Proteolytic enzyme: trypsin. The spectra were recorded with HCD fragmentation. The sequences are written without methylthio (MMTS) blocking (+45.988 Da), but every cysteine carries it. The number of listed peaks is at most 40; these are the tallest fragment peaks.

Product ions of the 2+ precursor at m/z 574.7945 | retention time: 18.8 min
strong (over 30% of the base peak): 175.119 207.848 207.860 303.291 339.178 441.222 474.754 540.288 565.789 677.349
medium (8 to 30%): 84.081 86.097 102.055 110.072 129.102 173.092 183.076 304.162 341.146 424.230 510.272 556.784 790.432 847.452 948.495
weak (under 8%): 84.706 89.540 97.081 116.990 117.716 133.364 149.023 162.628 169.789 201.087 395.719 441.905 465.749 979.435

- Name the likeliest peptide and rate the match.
  EATGLHVHER
Posterior probability: 99%

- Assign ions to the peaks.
  565.789 [precursor-H2O++]; 677.349 [y5]; 474.754 [y8++]; 441.222 [y3]; 175.119 [y1]; 339.178 [y5++]; 540.288 [y4]; 110.072 [H immonium]; 424.230 [y7++]; 510.272 [y9++]; 173.092 [a2]; 341.146 [b4-H2O]; 847.452 [y7]; 948.495 [y8]; 790.432 [y6]; 102.055 [a1]; 86.097 [L/I immonium]; 304.162 [y2]; 183.076 [b2-H2O]; 465.749 [y8-H2O++]; 395.719 [y6++]; 201.087 [b2]

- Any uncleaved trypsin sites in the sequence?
  No missed cleavages.